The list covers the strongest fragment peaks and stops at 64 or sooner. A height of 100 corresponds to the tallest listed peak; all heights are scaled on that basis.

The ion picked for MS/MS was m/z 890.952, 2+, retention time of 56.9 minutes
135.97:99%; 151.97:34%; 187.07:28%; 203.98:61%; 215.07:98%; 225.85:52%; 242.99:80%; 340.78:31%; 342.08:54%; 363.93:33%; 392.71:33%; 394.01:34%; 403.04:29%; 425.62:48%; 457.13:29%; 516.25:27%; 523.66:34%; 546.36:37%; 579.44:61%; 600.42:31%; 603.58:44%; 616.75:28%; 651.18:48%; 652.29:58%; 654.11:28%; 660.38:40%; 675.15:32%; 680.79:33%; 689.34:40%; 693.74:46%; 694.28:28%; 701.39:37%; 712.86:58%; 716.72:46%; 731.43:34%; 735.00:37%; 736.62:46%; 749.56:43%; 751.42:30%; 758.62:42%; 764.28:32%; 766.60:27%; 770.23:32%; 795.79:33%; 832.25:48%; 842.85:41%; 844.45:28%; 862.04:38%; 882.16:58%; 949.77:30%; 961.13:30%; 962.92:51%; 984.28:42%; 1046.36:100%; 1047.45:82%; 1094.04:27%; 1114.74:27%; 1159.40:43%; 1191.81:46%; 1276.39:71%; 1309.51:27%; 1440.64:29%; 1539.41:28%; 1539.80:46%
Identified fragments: 203.98: y2 | 651.18: y7 | 1046.36: y11 | 523.66: y11(2+) | 1276.39: y13 | 770.23: y15(2+) | 242.99: b2 | 342.08: b3 | 832.25: b7 | 187.07: y2-NH3 | 215.07: a2 | 882.16: precursor-H2O(2+) | 135.97: imm Y | 1047.45: y11 isotope
Candidate: EIVYTEPAVKGDTSSGK
Confidence in the match: 99%
Modified residues: none; Elemental formula: C77H125N19O29; Calculated monoisotopic mass: 1779.8891 Da; Share of listed intensity explained: 33%; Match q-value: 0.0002; Protein: Elongation factor P (efp, Q0K8N9); Location: 131-147; Residues the ladder does not order: E1-I2, T5-E6, A8-K10, G11-S15, G16-K17

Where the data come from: The sample is from Cupriavidus necator H16. Sample conditions: strain: H16 (ATCC 17699); material: cell pellet; medium: defined minimal medium DSM 55 modified. enzyme=trypsin. Instrument for these spectra: Orbitrap Fusion Lumos. Expect fragment mass errors of up to 0.5 m/z.